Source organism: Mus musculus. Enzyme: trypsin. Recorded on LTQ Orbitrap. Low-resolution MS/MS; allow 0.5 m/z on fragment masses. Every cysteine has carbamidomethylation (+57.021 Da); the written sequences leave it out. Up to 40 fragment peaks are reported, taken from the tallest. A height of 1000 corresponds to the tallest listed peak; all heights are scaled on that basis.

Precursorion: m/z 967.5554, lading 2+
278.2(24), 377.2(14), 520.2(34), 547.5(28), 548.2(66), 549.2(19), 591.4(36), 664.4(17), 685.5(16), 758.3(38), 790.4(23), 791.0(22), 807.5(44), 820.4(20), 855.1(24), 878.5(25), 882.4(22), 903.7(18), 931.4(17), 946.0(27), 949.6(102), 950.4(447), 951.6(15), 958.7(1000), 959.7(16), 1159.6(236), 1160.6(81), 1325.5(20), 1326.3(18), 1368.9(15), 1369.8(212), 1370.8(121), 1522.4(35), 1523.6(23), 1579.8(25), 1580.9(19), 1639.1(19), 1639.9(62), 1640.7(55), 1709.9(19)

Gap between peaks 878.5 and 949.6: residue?
Observed 71.1, residue mass 71.0, matched to alanine (A).

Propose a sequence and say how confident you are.
QPEPLPLPLAASETLVPR[Label:13C(6)] 99%

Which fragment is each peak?
- 958.7: p-H2O²⁺
- 1159.6: y11
- 1369.8: y13
- 1370.8: y13 iso1
- 949.6: y9
- 1160.6: y11 iso1
- 548.2: b5-NH3
- 1639.9: b16-NH3
- 807.5: y7
- 758.3: b7-NH3
- 591.4: y5
- 878.5: y8
- 855.1: y16²⁺
- 278.2: y2
- 549.2: b5-NH3 iso1
- 377.2: y3

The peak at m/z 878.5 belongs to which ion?
The annotation at m/z 878.5 is y8, which stands for the last 8 residues (ASETLVPR), charge 1+.

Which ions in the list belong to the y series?
y2, y3, y5, y7, y8, y9, y11, y13 and y16.

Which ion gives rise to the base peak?
m/z 958.7 = p-H2O²⁺; the whole peptide after loss of water.

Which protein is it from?
Pericentriolar material 1 protein (Pcm1, Q9R0L6), residues 1901 to 1918.